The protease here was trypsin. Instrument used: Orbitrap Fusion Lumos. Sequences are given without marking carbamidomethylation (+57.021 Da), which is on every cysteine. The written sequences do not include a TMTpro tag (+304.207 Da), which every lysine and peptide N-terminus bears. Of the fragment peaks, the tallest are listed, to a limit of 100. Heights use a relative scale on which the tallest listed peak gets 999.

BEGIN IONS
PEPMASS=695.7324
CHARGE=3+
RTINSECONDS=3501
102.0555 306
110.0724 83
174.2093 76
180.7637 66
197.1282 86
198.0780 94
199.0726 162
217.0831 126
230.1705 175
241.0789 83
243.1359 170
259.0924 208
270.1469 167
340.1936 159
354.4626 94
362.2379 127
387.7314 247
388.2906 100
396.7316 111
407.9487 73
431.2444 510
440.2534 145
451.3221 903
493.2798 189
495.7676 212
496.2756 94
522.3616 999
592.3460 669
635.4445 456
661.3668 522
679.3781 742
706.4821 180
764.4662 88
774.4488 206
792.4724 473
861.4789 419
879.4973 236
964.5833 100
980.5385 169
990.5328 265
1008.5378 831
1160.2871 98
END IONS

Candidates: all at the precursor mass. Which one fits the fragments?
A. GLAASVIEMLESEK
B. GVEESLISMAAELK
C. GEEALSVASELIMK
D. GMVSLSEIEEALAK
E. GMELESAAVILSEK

It is D, GMVSLSEIEEALAK.

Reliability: confident
Ions assigned:
y1	451.32
y2	522.36
y3	635.44
y4	706.48
b1	362.24
b2	493.28
b3	592.35
b4	679.38
b5	792.47
b6	879.50
b7	1008.54
b4-H2O	661.37
b5-H2O	774.45
b6-H2O	861.48
b7-H2O	990.53
a5	764.47
internal SE-H2O	199.07
internal SE	217.08
internal EI	243.14
internal EE	259.09
imm E	102.06